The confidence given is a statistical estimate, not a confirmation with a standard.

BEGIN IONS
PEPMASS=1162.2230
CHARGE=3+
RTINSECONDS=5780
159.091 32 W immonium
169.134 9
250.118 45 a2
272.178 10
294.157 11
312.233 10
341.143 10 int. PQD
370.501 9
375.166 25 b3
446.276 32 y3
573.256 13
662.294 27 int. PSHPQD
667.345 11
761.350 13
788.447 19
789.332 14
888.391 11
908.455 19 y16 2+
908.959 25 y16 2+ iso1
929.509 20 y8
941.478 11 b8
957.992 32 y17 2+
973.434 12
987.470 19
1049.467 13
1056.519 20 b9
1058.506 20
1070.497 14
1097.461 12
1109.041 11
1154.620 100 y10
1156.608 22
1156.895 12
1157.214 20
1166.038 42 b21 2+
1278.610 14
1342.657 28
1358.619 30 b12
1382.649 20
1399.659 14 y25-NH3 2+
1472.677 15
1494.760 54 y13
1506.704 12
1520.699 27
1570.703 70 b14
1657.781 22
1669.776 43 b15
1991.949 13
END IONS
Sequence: NYPVPVRDDGNMPDVPSHPQDPQGPSLEWLK
Probability correct: 0.90
Modified residues: none
Elemental formula: C154H230N42O49S
Theoretical neutral mass: 3483.6518 Da
Explained intensity: 60%
From protein: NADH dehydrogenase [ubiquinone] 1 alpha subcomplex subunit 3 (NDUFA3, O95167)
Residues: 52-82
Stretches of unproven order: N1-P3, V4-D8, G10-M12, P13-D14, P16-H18, P19-D21, P22-Q23, G24-E28, W29-K31

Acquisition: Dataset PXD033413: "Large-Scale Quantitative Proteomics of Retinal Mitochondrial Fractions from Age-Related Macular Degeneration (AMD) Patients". This sample is of Homo sapiens origin. Sample details: material: retinal pigment epithelium, organelle-enriched fraction; clinical group: early AMD (Minnesota Grading System stage 2). Proteolysis: trypsin. The mass spectrometer was Orbitrap Fusion Lumos.